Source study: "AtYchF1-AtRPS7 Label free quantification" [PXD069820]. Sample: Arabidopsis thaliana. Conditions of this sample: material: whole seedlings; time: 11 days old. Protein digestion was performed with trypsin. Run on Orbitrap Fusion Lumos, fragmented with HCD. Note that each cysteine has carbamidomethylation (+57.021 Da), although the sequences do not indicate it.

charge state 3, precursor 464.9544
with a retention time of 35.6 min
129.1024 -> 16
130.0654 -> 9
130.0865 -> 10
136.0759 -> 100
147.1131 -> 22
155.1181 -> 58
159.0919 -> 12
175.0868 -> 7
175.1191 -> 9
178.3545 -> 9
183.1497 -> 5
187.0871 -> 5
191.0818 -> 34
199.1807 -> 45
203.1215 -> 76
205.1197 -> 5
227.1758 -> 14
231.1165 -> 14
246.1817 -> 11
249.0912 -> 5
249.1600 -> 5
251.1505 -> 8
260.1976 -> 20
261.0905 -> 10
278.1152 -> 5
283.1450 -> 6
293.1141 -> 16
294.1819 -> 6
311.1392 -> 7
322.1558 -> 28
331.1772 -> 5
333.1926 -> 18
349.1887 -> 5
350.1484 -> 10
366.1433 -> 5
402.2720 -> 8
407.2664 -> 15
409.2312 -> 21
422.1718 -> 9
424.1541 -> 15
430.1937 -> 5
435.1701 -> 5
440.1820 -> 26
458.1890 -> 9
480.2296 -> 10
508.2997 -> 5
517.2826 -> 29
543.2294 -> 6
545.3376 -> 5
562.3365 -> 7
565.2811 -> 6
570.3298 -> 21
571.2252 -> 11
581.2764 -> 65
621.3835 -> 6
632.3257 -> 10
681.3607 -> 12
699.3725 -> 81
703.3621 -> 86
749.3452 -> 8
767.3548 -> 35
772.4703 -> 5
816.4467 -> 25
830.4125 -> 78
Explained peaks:
175.12	y1
205.12	y3++
251.15	b2
409.23	y3
508.30	y4
562.34	b5
621.38	y5
772.47	b7
Possible identities:
- LHPTLPLLVPHR (0.90)
Modifications: none
Molecular formula: C66H109N19O14
Share of listed intensity explained: 5%
Backbone bonds with an ion: 6 of 11
Order not fixed by the main ion series: L1-H2, P3-L5, P6-L7, P10-H11
Further peaks fit a co-eluting peptide: VMEYFIK [z=2] - y1 147.11, b2 231.12, y2 260.20, y3 407.27, y4 570.33, y5 699.37, y6 830.41